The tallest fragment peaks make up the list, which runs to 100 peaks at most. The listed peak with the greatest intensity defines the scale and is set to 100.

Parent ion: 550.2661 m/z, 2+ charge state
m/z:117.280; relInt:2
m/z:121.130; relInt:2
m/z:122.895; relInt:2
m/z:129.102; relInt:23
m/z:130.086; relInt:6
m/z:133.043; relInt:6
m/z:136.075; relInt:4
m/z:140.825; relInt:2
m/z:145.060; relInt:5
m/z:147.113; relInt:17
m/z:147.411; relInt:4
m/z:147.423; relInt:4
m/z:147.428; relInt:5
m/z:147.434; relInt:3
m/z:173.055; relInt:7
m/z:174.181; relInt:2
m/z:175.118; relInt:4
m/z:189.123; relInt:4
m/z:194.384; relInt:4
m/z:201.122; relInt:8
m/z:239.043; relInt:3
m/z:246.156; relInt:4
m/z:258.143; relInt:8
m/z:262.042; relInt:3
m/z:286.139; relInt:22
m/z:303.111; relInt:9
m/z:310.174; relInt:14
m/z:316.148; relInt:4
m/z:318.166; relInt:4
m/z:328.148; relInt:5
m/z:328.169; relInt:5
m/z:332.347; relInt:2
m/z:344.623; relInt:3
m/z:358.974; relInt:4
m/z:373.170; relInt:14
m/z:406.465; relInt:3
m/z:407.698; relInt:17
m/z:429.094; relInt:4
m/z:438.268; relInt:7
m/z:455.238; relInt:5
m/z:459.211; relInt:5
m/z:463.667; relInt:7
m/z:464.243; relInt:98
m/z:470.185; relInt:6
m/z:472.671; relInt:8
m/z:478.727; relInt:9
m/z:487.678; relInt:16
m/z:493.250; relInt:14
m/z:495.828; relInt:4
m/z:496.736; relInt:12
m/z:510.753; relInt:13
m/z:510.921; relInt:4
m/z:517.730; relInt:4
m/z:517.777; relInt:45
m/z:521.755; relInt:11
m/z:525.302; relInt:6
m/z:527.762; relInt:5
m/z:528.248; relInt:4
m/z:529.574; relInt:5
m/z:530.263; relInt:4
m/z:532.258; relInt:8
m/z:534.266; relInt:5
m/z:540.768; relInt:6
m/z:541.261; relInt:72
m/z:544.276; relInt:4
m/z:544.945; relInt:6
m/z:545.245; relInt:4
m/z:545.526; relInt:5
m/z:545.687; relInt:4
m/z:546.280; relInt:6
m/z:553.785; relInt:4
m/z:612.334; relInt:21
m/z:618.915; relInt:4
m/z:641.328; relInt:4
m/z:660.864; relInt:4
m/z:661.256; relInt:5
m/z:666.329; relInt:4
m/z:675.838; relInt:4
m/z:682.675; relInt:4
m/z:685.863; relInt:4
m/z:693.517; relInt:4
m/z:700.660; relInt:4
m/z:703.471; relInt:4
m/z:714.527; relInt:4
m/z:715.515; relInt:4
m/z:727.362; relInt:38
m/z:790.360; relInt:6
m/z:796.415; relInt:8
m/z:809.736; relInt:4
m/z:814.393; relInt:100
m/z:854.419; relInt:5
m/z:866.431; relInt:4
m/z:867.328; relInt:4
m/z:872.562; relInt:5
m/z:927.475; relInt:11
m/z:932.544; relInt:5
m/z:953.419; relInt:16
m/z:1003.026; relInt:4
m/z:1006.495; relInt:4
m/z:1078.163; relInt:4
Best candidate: GDLSDSSKYK
Confidence: very high, 99%
Runners-up: -
Elemental formula: C46H74N12O19
Theoretical neutral mass: 1098.5193 Da
Mass error: -1.5 ppm
Cleavages seen: 9 of 9
Precursor neutral mass: 1098.518 Da
Ion assignments:
| m/z | ion |
|---|---|
| 147.11 | y1 |
| 310.17 | y2 |
| 438.27 | y3 |
| 525.30 | y4 |
| 612.33 | y5 |
| 727.36 | y6 |
| 814.39 | y7 |
| 407.70 | y7(2+) |
| 927.48 | y8 |
| 464.24 | y8(2+) |
| 521.76 | y9(2+) |
| 173.06 | b2 |
| 286.14 | b3 |
| 373.17 | b4 |
| 790.36 | b8 |
| 953.42 | b9 |
| 129.10 | y1-H2O |
| 130.09 | y1-NH3 |
| 455.24 | y8-H2O(2+) |
| 470.19 | b5-H2O |
| 145.06 | a2 |
| 258.14 | a3 |
| 541.26 | prec-H2O(2+) |
| 201.12 | LS internal |
| 316.15 | DLS internal |
| 136.08 | immonium Y |

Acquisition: The experiment used HCD for fragmentation. Sample: chemically synthesised peptides.